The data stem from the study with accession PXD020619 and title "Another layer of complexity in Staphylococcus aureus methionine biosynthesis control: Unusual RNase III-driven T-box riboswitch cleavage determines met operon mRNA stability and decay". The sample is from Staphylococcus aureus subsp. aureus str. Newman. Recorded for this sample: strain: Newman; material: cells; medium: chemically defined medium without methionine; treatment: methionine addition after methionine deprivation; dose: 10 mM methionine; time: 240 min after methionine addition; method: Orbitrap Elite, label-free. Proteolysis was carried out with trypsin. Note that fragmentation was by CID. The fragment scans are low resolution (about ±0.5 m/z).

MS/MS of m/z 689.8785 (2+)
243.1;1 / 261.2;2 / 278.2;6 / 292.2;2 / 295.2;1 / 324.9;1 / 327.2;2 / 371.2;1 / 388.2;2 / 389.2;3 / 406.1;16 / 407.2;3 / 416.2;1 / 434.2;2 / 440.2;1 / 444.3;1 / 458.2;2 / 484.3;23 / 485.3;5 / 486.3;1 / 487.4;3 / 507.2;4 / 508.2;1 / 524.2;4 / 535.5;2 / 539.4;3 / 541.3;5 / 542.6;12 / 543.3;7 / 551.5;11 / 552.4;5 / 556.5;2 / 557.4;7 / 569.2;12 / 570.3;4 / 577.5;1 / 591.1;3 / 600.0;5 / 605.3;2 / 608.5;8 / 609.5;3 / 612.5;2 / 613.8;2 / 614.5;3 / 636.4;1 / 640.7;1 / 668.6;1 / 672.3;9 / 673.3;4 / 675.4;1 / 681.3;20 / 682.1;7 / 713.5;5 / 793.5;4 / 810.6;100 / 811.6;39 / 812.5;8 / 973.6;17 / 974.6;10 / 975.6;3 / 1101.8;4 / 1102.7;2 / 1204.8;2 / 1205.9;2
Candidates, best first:
1. YNQYPTKPVIR, 99%
Molecular formula: C64H99N17O17
Monoisotopic mass: 1377.7405 Da
Intensity explained: 68%
Cleavages seen: 8 of 10
Protein's organism: Staphylococcus aureus
Measured neutral mass: 1377.742 Da
Stretches of unproven order: P8-I10
What each peak is: 810.6 (y7), 811.6 (y7 isotope), 484.3 (y4), 973.6 (y8), 406.1 (b3 or y7++), 542.6 (y9-H2O++), 569.2 (b4), 551.5 (y9++), 974.6 (y8 isotope), 608.5 (y10++), 278.2 (b2), 541.3 (a4), 485.3 (y4 isotope), 713.5 (y6), 570.3 (b4 isotope), 793.5 (y7-NH3), 487.4 (y8++), 389.2 (b3-NH3), 612.5 (y5), 1204.8 (b10), 388.2 (b3-H2O), 1205.9 (b10 isotope)